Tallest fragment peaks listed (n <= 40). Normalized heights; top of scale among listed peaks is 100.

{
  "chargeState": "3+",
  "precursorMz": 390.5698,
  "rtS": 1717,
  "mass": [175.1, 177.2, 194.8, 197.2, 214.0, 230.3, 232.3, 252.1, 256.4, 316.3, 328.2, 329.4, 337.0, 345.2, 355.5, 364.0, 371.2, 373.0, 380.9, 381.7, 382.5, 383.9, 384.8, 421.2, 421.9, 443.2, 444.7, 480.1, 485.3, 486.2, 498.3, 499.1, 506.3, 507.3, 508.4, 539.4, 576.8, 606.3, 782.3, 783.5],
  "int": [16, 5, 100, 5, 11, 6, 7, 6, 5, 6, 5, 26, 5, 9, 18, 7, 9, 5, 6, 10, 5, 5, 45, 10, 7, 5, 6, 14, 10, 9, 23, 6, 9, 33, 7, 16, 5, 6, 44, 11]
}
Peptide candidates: {"(tmt)-VPLQDGRR": "confident"}
Modifications: a TMT 6/10/11-plex tag on the N-terminus | Elemental formula: C47[13C]4H89N16[15N]O14 | Calculated monoisotopic mass: 1168.6879 Da | Intensity explained: 60% | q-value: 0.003
Annotated peaks:
* 175.1 = y1
* 194.8 = y3^2+
* 252.1 = y4^2+
* 316.3 = y5^2+
* 329.4 = b1
* 371.2 = y3-NH3
* 373.0 = y6^2+
* 384.8 = parent-H2O^3+
* 421.2 = y7^2+
* 485.3 = y4-H2O
* 498.3 = b7^2+
* 539.4 = b3
* 782.3 = b5
* 783.5 = b5 13C

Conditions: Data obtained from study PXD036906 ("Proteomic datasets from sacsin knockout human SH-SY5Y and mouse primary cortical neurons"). The origin of the sample is Mus musculus. Digestion of the proteins employed trypsin. MS/MS fragmentation: CID. Low-resolution MS/MS; allow 0.5 m/z on fragment masses.